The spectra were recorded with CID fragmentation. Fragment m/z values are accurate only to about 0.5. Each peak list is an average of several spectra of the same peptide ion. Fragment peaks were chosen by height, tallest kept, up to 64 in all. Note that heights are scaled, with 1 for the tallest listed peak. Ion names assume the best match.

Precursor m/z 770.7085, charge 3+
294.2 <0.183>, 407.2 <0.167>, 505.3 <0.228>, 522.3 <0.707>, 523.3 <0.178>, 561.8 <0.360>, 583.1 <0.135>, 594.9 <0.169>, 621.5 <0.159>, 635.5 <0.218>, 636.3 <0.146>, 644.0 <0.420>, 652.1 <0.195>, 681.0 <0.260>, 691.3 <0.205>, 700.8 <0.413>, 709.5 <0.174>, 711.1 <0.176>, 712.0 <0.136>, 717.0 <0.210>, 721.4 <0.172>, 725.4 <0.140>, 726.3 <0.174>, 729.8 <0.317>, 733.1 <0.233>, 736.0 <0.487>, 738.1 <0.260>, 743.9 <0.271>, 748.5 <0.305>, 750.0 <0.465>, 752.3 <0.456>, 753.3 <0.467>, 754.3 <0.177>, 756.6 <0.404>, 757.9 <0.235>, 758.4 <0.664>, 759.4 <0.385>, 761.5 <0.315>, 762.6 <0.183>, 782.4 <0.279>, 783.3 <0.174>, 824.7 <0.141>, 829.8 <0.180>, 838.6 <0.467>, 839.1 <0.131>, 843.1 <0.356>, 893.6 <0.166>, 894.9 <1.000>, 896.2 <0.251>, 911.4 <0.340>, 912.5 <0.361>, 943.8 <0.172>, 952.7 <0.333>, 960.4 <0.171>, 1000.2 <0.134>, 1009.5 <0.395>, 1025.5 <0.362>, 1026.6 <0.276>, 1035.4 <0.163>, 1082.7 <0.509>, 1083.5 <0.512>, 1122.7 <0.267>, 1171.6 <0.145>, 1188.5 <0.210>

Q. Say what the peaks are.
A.
294.2 → y2 +M[Oxidation]K
407.2 → y3 +I
522.3 → y4 +D
782.4 → y6 +FL
911.4 → y7 +E
1025.5 → y8 +N
1188.5 → y9 +Y
594.9 → y9++
1009.5 → b8
1122.7 → b9 +I
561.8 → b9++
700.8 → b11++ +YN
838.6 → b13++ +EF
894.9 → b14++ +L
952.7 → b15++ +D
1082.7 → b17++ +IM[Oxidation]
691.3 → b11-H2O++
1000.2 → b16-H2O++
505.3 → b8++ or y4-NH3
523.3 → y4 isotope
1026.6 → y8 isotope

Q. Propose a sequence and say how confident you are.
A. LQFHQEPEIYNEFLDIM[Oxidation]K, probability 0.99

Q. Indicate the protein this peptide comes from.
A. Paired amphipathic helix protein pst1 (pst1, Q09750), residues 194 to 211.